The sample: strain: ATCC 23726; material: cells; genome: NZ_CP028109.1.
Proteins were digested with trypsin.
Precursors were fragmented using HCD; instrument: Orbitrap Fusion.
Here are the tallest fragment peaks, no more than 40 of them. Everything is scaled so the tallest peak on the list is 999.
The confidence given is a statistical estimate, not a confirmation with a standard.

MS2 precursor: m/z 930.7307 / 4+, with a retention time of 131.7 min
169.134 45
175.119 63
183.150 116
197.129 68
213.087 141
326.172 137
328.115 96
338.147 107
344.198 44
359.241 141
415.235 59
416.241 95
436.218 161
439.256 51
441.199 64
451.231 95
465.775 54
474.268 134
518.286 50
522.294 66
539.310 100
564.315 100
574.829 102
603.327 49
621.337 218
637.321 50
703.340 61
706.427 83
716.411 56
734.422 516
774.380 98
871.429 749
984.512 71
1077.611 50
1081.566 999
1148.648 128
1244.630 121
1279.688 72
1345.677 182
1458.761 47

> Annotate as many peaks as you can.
{"169.134": "int. PV-CO", "175.119": "y1", "197.129": "int. PV", "213.087": "int. DP", "326.172": "int. PDL", "328.115": "int. DPD", "338.147": "b3", "344.198": "int. PVF", "359.241": "y3", "415.235": "int. PVFA", "416.241": "b8(2+)", "436.218": "y8(2+)", "439.256": "int. PDLI", "441.199": "int. DPDL", "451.231": "b4", "465.775": "b9(2+)", "474.268": "y4", "539.310": "b10(2+)", "564.315": "b5", "574.829": "b11(2+)", "603.327": "b6-H2O", "621.337": "b6", "703.340": "y6", "706.427": "a7", "716.411": "b7-H2O", "734.422": "b7", "774.380": "y7", "871.429": "y8", "984.512": "y9", "1077.611": "b10", "1081.566": "y10", "1148.648": "b11", "1244.630": "y11", "1279.688": "b12", "1345.677": "y12", "1458.761": "y13"}

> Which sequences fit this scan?
EAHLLGIPVFAMIDTNVDPDLITYPIPANDDAIR - confident

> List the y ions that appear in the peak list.
y1, y3, y4, y6, y7, y8, y9, y10, y11, y12 and y13.

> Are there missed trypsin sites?
Count: 0.